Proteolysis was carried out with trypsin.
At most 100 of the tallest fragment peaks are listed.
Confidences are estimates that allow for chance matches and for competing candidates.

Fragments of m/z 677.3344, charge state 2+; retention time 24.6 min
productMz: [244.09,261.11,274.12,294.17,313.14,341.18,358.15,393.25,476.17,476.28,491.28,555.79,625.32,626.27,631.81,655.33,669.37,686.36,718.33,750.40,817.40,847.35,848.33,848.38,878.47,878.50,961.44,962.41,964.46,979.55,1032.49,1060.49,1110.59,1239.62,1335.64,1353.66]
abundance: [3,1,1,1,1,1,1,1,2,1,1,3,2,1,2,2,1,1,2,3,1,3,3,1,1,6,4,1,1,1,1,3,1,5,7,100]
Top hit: [Carbamidomethyl]-GEMTKEDLVFK
Reliability: likely, 80%
Neutral mass: 1352.654 Da
Fragment assignments: 393.25 is y3 | 750.40 is y6 | 878.50 is y7 | 979.55 is y8 | 1110.59 is y9 | 555.79 is y9 2+ | 1239.62 is y10 | 244.09 is b2 | 476.17 is b4 | 848.33 is b7 | 961.44 is b8 | 1060.49 is b9 | 358.15 is b6-H2O 2+ | 1353.66 is parent